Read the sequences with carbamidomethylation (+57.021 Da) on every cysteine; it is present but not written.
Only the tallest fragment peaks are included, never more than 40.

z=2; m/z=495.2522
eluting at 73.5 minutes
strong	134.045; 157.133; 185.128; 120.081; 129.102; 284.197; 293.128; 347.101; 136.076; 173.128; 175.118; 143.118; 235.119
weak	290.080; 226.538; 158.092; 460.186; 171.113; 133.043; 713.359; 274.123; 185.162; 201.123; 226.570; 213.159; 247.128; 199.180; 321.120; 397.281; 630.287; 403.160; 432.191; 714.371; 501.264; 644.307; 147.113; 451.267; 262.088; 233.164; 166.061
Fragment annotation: [(134.045, "y1 +D"), (247.128, "y2 +L"), (185.128, "b2 +AI"), (284.197, "b3 +V"), (397.281, "b4 +L"), (157.133, "a2"), (347.101, "int(CEG)"), (460.186, "int(LCEG)"), (133.043, "immonium C(cam)")]
Peptide: AIVLCEGLD
How sure: 0.98
PTMs: only the fixed ones | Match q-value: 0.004 | Taxon: Fervidobacterium pennivorans | Neutral mass: 988.490 Da | Specificity: one end was not made by the enzyme | Order not shown by the fragments: A1-I2, C5-G7

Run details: Organism: Fervidobacterium pennivorans DSM 9078. Experimental condition: strain: DSM 9078; genome: CP003260. The digest was prepared with trypsin. The mass spectrometer was Orbitrap Exploris 480.